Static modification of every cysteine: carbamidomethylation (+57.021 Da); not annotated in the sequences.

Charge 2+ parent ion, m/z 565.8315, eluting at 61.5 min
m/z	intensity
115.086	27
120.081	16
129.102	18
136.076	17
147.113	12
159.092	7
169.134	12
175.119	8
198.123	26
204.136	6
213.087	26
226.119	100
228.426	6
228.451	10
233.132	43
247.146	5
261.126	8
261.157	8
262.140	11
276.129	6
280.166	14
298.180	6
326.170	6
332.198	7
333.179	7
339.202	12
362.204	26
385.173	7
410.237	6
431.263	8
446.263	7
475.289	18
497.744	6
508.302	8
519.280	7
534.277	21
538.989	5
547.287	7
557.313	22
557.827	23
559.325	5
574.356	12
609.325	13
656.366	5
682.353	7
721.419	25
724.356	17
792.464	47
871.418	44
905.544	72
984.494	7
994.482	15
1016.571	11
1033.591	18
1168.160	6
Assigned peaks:
  147.113 y1 +K
  204.136 y2 +G
  261.157 y3 +G
  362.204 y4 +T
  475.289 y5 +I
  574.356 y6 +V
  721.419 y7 +F
  792.464 y8 +A
  905.544 y9 +I
  1033.591 y10 +Q
  226.119 b2 +PQ
  339.202 b3 +I
  410.237 b4 +A
  557.313 b5 +F
  656.366 b6 +V
  129.102 y1-H2O
  1016.571 y10-NH3
  508.302 y10-H2O++
  198.123 a2
  247.146 internal-FV
  332.198 internal-IAF
  431.263 internal-IAFV
  120.081 immonium F
Possible identities:
#1 PQIAFVITGGK (prob. 99%)
Modifications: none
Theoretical neutral mass: 1129.6495 Da
Bond coverage: 10 of 10
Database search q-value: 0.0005
Observed mass: 1129.648 Da

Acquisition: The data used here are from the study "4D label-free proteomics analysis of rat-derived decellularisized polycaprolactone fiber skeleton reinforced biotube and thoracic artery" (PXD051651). This one is from Rattus norvegicus. Sample conditions: material: decellularized polycaprolactone fiber reinforced biotube. Digestion was done with trypsin. The mass spectrometer used was Orbitrap Fusion, with HCD as the fragmentation method.